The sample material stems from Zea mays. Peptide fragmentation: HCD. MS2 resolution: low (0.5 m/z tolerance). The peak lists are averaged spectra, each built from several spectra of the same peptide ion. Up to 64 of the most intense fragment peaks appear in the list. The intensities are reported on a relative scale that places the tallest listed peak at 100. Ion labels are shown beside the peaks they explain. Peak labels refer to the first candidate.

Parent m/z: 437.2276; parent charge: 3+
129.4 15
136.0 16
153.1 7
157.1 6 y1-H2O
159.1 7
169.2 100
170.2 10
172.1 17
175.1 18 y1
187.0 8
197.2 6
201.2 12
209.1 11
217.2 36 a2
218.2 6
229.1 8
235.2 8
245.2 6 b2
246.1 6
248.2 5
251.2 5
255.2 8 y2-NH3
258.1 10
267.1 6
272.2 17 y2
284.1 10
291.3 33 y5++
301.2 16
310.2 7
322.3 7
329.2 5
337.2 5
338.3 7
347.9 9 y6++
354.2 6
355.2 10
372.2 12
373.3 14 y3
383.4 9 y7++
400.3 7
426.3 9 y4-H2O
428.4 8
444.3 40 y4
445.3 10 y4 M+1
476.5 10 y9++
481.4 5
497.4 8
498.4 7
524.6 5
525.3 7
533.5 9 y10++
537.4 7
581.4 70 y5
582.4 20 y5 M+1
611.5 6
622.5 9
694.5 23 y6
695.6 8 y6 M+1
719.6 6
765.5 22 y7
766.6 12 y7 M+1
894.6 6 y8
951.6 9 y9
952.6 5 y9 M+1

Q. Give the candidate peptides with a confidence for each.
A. LMNGEAIHATPR, probability 0.99

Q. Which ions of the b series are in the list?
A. b2.

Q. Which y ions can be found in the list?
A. y1, y2, y3, y4, y5, y6, y7, y8, y9 and y10.

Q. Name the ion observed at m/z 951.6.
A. m/z 951.6 corresponds to y9, i.e. the last 9 residues (GEAIHATPR), charge 1+.